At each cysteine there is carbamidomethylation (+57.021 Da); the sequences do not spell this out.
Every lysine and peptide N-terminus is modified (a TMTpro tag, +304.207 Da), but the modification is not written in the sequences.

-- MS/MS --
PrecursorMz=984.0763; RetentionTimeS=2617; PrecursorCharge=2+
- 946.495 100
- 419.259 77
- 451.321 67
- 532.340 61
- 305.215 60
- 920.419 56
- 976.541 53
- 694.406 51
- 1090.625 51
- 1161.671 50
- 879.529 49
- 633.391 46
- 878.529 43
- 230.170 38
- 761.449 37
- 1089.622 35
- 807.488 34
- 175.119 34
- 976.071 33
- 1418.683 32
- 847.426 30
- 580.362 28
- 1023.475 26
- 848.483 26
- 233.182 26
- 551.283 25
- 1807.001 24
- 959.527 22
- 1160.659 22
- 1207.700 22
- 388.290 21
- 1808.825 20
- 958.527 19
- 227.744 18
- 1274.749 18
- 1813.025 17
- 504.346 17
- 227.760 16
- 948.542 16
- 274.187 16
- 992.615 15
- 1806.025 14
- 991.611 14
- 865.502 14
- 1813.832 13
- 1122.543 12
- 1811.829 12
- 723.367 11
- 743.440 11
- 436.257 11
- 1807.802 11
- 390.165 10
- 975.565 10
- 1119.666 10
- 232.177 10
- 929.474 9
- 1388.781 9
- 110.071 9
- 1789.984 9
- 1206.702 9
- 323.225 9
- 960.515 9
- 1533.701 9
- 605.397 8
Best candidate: NLTQSQIALNEK 99%
Modifications: only the fixed ones
Elemental formula: C73[13C]14H149N19[15N]4O27
Calculated mass: 1966.1344 Da
Explained intensity: 47%
Bond coverage: 11 of 11
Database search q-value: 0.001
From protein: Eukaryotic translation initiation factor 3 subunit F (EIF3F, O00303)
Position in protein: 342-353
Organism: Homo sapiens
Specificity: one end was not made by the enzyme
What each peak is:
mz,ion
305.215,whole tag
419.259,b1
451.321,y1
504.346,a2
532.340,b2
580.362,y2
605.397,a3
633.391,b3
694.406,y3
743.440,b4-H2O
761.449,b4
807.488,y4
848.483,b5
878.529,y5
948.542,a6
958.527,b6-H2O
959.527,b6-H2O isotope
975.565,parent-NH3++
976.541,b6
991.611,y6
992.615,y6 isotope
1089.622,b7
1119.666,y7
1160.659,b8
1206.702,y8

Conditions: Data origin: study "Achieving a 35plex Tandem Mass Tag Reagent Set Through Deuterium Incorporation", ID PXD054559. In terms of species, the sample is from Homo sapiens. Sample conditions: material: cells. Cleaved with trypsin. Peptides were fragmented with HCD.